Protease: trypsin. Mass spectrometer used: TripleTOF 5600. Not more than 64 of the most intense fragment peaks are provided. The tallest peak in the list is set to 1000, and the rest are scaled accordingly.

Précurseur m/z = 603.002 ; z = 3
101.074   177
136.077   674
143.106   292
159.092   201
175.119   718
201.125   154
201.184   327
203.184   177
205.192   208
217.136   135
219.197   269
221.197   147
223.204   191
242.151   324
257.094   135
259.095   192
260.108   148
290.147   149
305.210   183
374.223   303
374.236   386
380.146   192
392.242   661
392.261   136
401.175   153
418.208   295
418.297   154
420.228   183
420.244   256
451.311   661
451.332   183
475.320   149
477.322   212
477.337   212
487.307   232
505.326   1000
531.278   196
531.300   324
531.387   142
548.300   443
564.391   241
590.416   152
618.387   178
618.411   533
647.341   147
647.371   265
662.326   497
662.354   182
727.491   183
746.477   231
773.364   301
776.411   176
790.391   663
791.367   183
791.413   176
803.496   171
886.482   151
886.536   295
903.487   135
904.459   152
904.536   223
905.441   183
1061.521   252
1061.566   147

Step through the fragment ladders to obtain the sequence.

Neutral precursor mass: 1805.984 Da, from m/z 603.002 at charge 3+.

Stepping through the y ions from the C-terminus, beginning from water plus a proton (19.018):
y1 175.119: +156.101 = R
y2 290.147: +115.028 = D
y3 418.208: +128.061 = Q
y5 662.326: +244.118 = maybe F + P, or L/I + M; order not shown
y6 790.391: +128.065 = Q
y7 903.487: +113.096 = L/I
Subtracting the last y ion from MH+: 903.50 = an unresolved gap

b series | from N-terminus | start H+ (1.007):
b1 392.242: +391.235 = S with the terminal +304.21
b2 505.326: +113.084 = L/I
b3 618.411: +113.085 = L/I
b4 746.477: +128.066 = Q
b5 803.496: +57.019 = G
b6 904.536: +101.040 = T

Putting the steps together: [iTRAQ8plex]-SLLQGTLQ(244.118 Da)QDR. This is not a full sequence. Read L as L or I.

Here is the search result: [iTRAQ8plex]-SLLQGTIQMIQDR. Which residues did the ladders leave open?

MI weighs 244.125, for the gap of 244.118.
Calculated mass 1805.998 Da; observed 1805.984 Da.

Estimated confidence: 0.99
Fragment ions:
  175.119 y1
  290.147 y2
  418.208 y3
  662.326 y5
  790.391 y6
  903.487 y7
  1061.521 y9
  531.278 y9²⁺
  392.242 b1
  505.326 b2
  618.411 b3
  746.477 b4
  803.496 b5
  904.536 b6
  401.175 y3-NH3
  773.364 y6-NH3
  886.536 b6-H2O
  477.337 a2
  590.416 a3